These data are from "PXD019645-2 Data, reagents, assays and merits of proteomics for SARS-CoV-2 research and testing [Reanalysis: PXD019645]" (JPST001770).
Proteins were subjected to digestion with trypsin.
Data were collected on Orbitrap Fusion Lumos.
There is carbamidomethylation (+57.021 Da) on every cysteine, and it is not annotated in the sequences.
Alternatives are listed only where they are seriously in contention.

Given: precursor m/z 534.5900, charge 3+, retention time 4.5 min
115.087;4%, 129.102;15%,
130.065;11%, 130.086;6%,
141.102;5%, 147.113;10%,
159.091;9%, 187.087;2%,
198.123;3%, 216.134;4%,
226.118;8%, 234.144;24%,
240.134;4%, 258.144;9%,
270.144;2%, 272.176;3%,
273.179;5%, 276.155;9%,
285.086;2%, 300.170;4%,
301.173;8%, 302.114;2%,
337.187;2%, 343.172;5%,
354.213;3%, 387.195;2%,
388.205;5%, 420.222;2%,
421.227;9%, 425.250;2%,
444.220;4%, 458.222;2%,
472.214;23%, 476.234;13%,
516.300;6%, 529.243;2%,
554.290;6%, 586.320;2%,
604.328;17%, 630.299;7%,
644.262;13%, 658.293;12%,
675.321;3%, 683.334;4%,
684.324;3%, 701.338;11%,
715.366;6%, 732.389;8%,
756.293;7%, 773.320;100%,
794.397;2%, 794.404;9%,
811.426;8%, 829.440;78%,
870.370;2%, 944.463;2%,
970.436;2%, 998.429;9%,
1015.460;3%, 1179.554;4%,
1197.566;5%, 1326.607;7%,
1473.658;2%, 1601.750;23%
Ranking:
1) RGEEWDPQKAEEK: 99%
Mods: none | Mass error: +0.0 ppm | Backbone bonds with an ion: 10 of 12 | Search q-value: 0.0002 | Neutral mass: 1600.748 Da
Labelled peaks:
y1 +K	147.11
y2 +E	276.16
y4 +AE	476.23
y5 +K	604.33
y6 +Q	732.39
y7 +P	829.44
y8 +D	944.46
y10++ +EW	630.30
b3 +RGE	343.17
b4 +E	472.21
b5 +W	658.29
b6 +D	773.32
b7 +P	870.37
b8 +Q	998.43
b10 +KA	1197.57
b11 +E	1326.61
y1-H2O	129.10
y1-NH3	130.09
y2-H2O	258.14
y4-H2O	458.22
y5-H2O	586.32
y6-NH3	715.37
y7-H2O	811.43
b6-NH3	756.29
b10-H2O	1179.55
a4	444.22
a8	970.44
parent	1601.75
int PQ-CO	198.12
int PQ	226.12
int WD	302.11
int PQK	354.21
int PQKA	425.25
int PQKAE	554.29
int PQKAEE	683.33
immonium W	159.09